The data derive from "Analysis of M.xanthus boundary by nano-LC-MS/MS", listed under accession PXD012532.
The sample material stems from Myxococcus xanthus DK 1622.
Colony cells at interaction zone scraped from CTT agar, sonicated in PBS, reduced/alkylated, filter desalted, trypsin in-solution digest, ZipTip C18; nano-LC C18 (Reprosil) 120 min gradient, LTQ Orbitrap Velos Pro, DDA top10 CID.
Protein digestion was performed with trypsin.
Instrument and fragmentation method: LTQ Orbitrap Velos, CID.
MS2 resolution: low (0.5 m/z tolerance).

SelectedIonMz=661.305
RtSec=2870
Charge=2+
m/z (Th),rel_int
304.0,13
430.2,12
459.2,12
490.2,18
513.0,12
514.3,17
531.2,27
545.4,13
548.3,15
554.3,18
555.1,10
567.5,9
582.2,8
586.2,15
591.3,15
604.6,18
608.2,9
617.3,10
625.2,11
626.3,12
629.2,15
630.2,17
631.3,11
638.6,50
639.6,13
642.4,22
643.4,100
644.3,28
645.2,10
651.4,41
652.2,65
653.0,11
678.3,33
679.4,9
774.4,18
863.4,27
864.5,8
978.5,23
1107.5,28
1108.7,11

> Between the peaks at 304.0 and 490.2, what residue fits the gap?
The spacing comes out at 186.2. That corresponds to tryptophan (W), residue mass 186.1.

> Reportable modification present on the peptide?
No.

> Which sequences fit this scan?
#1 LTEDGQSTWER - 99%

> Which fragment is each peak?
304.0 -> y2, 459.2 -> b4, 490.2 -> y3, 554.3 -> y9^2, 591.3 -> y4, 626.3 -> b6-H2O, 652.2 -> prec-H2O^2, 678.3 -> y5, 679.4 -> y5 M+1, 863.4 -> y7, 864.5 -> y7 M+1, 978.5 -> y8, 1107.5 -> y9, 1108.7 -> y9 M+1